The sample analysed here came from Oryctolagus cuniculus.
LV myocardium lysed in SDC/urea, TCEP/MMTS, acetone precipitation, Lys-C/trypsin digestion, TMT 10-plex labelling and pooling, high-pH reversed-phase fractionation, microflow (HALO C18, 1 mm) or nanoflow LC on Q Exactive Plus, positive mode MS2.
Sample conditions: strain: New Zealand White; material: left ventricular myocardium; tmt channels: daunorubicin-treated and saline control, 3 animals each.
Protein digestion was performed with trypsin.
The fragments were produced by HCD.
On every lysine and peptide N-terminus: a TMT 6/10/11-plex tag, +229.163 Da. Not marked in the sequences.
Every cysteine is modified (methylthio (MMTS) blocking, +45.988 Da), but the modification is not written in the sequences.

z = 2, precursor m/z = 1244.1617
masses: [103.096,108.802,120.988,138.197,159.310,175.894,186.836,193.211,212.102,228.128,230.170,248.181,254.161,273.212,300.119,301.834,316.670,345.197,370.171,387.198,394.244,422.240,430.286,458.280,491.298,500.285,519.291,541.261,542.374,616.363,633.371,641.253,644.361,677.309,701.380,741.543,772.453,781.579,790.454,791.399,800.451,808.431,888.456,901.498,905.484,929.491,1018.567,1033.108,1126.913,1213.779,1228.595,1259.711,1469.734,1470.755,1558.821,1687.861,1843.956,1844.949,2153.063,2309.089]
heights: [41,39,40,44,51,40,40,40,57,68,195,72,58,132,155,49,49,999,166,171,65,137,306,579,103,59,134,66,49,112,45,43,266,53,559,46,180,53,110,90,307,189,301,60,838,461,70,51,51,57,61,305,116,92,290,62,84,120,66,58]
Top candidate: DIWGVEPSDLQIPPPNIPRD (confident, 99%)
Mods: only the fixed ones
Chemical formula: C110[13C]4H176N27[15N]O34
Calculated monoisotopic mass: 2486.3008 Da
Error: +3.2 ppm
Protein's organism: Oryctolagus cuniculus
Order not shown by the fragments: P7-D9, L10-Q11, P14-N16, P18-D20
Fragment annotation:
- internal-PN, 212.102
- whole tag, 230.170
- internal-PR, 254.161
- internal-PSD, 300.119
- b1+, 345.197
- y3-NH3+, 370.171
- y3+, 387.198
- internal-PPNI, 422.240
- a2+, 430.286
- b2+, 458.280
- y4+, 500.285
- internal-PPPNI, 519.291
- internal-PSDLQ, 541.261
- a3+, 616.363
- b3+, 644.361
- b4+, 701.380
- a5+, 772.453
- y7-NH3+, 791.399
- b5+, 800.451
- y7+, 808.431
- y8-NH3+, 888.456
- a6+, 901.498
- y8+, 905.484
- b6+, 929.491
- y9+, 1018.567
- b9+, 1228.595
- y11+, 1259.711
- b11+, 1469.734
- y14+, 1558.821
- y15+, 1687.861
- y17+, 1843.956
- y17+ M+1, 1844.949